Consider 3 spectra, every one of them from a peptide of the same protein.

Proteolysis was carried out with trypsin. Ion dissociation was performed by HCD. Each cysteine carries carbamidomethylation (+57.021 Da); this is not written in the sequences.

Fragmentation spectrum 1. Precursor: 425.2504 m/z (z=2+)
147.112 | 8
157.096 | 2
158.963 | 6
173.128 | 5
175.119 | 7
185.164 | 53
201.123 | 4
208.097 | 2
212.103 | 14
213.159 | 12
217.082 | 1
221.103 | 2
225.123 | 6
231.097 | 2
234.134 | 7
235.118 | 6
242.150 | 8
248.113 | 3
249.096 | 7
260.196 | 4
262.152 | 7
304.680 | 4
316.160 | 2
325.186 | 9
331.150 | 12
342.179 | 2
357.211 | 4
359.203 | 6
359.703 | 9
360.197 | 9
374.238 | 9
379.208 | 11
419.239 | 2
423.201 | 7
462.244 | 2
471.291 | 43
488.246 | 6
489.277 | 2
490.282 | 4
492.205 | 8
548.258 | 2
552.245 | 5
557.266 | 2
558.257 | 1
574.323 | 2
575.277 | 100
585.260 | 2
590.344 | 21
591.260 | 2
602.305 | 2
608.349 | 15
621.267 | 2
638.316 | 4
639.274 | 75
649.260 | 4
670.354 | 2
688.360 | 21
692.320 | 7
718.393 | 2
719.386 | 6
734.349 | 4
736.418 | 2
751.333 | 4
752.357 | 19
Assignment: IQHPNIK
Confidence: very strong, 99%
Fragment assignments: [(471.291, "y4"), (608.349, "y5"), (379.208, "b3"), (360.197, "y6-NH3^2+"), (325.186, "int PNI"), (374.238, "y3"), (147.112, "y1"), (242.150, "b2"), (719.386, "y6-NH3"), (225.123, "b2-NH3"), (260.196, "y2"), (304.680, "y5^2+"), (357.211, "y3-NH3"), (462.244, "int HPNI")]

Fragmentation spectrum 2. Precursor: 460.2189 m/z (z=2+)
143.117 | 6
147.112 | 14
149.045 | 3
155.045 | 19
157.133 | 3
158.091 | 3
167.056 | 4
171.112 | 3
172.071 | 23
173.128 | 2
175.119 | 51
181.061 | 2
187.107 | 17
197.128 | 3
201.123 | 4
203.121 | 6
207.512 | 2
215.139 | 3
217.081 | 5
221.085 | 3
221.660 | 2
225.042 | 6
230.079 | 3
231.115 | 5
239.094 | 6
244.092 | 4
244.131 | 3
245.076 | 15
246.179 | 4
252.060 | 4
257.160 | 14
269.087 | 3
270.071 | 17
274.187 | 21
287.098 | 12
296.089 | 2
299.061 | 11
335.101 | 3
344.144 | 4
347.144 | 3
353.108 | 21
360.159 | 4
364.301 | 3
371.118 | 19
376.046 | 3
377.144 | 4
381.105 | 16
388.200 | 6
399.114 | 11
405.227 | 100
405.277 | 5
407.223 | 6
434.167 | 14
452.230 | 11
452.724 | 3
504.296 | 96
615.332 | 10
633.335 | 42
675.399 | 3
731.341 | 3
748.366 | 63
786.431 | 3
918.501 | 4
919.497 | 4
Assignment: GNDEVMVR
Confidence: very strong, 99%
Fragment assignments: [(405.227, "y3"), (504.296, "y4"), (748.366, "y6"), (175.119, "y1"), (633.335, "y5"), (172.071, "b2"), (274.187, "y2"), (155.045, "b2-NH3"), (270.071, "b3-NH3"), (245.076, "int DE"), (257.160, "y2-NH3"), (287.098, "b3"), (399.114, "b4-NH3"), (615.332, "y5-H2O"), (203.121, "int VM-CO"), (388.200, "y3-NH3"), (231.115, "int VM"), (217.081, "int DE-CO"), (344.144, "int DEV"), (360.159, "int EVM"), (731.341, "y6-NH3"), (269.087, "b3-H2O"), (158.091, "y1-NH3"), (230.079, "int ND")]

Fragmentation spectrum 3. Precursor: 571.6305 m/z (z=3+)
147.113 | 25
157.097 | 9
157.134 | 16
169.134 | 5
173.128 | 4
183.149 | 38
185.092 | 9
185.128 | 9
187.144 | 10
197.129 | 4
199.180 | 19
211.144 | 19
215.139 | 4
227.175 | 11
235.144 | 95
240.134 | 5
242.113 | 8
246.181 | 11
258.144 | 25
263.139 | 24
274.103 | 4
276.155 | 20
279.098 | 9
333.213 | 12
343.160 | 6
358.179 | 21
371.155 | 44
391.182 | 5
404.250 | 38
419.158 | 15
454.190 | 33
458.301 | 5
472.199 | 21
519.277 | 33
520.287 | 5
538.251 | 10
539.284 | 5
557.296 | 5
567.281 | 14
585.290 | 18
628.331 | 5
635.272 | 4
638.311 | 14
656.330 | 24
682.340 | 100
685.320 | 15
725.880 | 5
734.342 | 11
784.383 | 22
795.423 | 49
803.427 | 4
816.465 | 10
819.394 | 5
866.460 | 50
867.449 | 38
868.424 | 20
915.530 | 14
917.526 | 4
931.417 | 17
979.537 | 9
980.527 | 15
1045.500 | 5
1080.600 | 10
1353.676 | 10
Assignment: YVPSGETLAIYDASVK
Confidence: very strong, 99%
Fragment assignments: [(682.340, "y6"), (235.144, "a2"), (866.460, "y8"), (795.423, "y7"), (371.155, "int PSGE"), (404.250, "y4"), (519.277, "y5"), (147.113, "y1"), (258.144, "int ASV"), (263.139, "b2"), (585.290, "int PSGETL"), (157.134, "int LA-CO"), (333.213, "y3"), (246.181, "y2"), (734.342, "b7"), (1080.600, "y10"), (1353.676, "y13"), (187.144, "int TL-CO"), (157.097, "int PS-CO"), (185.128, "int LA"), (979.537, "y9"), (279.098, "int YD"), (185.092, "int PS"), (242.113, "int PSG"), (169.134, "int VP-CO"), (725.880, "y14^2+"), (240.134, "int ASV-H2O"), (197.129, "int VP"), (215.139, "int TL"), (274.103, "int SGE")]

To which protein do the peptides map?
Aconitate hydratase (B9G79_03475, A0A1Z3N5E4, Bdellovibrio bacteriovorus).

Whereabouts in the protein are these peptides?
IQHPNIK (30-36), GNDEVMVR (714-721), YVPSGETLAIYDASVK (744-759).

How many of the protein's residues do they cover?
31 of its 894 residues (3%).